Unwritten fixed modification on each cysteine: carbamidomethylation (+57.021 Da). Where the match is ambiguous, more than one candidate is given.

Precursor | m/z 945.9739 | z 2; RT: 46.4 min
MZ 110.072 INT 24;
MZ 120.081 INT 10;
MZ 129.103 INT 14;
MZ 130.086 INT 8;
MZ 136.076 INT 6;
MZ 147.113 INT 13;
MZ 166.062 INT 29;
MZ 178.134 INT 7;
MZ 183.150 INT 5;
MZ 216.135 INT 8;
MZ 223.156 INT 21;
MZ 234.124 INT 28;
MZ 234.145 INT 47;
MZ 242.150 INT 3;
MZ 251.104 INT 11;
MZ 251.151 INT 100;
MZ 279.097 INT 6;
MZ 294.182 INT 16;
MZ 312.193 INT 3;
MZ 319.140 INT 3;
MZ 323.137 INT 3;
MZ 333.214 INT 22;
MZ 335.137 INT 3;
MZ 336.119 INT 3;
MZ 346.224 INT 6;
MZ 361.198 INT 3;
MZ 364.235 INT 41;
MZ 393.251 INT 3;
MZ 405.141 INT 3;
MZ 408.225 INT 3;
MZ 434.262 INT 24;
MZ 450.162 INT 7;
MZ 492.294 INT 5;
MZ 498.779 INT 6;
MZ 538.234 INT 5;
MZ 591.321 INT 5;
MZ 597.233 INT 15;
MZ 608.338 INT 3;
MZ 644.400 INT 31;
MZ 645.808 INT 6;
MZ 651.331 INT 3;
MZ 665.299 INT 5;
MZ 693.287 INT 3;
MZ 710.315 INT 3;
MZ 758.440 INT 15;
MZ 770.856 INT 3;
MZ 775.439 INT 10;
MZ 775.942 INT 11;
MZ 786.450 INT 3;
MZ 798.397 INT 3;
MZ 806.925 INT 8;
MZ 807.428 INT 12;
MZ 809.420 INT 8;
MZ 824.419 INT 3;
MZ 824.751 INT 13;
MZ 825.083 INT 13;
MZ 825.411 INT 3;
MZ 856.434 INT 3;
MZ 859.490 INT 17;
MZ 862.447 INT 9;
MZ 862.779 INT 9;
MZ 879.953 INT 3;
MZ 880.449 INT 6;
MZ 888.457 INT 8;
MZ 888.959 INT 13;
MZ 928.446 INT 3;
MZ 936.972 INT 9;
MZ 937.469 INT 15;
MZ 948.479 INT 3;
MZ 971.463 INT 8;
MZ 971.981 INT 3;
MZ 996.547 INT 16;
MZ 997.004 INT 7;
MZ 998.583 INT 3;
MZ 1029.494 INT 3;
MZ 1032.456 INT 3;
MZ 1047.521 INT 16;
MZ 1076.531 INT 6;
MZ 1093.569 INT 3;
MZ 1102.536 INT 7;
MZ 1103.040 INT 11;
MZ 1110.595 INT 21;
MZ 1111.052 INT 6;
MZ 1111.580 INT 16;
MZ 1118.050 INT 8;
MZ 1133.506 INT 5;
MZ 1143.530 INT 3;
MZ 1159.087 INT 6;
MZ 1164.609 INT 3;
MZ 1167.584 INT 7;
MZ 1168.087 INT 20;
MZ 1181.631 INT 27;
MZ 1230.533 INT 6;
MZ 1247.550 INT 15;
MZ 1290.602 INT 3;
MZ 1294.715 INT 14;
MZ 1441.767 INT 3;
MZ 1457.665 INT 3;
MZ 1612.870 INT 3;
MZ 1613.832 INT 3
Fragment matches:
- 110.072: imm. H
- 120.081: imm. F
- 129.103: y1-18
- 130.086: y1-17
- 136.076: imm. Y
- 147.113: y1
- 216.135: y2-18
- 234.145: y2
- 251.104: a2
- 279.097: b2
- 294.182: PLT-18 internal
- 312.193: PLT internal
- 319.140: GNF internal
- 333.214: y3
- 335.137: YGN internal
- 336.119: b3
- 434.262: y4
- 450.162: b4
- 498.779: y9(2+)
- 591.321: y11(2+)
- 597.233: b5
- 644.400: y6
- 693.287: b6-17
- 710.315: b6
- 758.440: y7
- 770.856: b14-18(2+)
- 806.925: y15(2+)
- 807.428: y15(2+) iso1
- 859.490: y8
- 879.953: y16-17(2+)
- 888.457: y16(2+)
- 888.959: y16(2+) iso1
- 936.972: parent-18(2+)
- 937.469: parent-17(2+)
- 996.547: y9
- 1032.456: b9
- 1093.569: y10-17
- 1110.595: y10
- 1133.506: b10
- 1164.609: y11-17
- 1181.631: y11
- 1230.533: b11-17
- 1247.550: b11
- 1294.715: y12
- 1441.767: y13
Top candidate: DYGNFLANHTNPLTVSK (0.99)
Modified residues: none | Chemical formula: C84H127N23O27 | Matched intensity: 50% | Bonds covered: 15 of 16 | Protein: V-type proton ATPase subunit d 2 (ATP6V0D2, Q8N8Y2) | Location: 53-69 | Measured neutral mass: 1889.933 Da

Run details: organism=Homo sapiens. Which fragmentation method? HCD.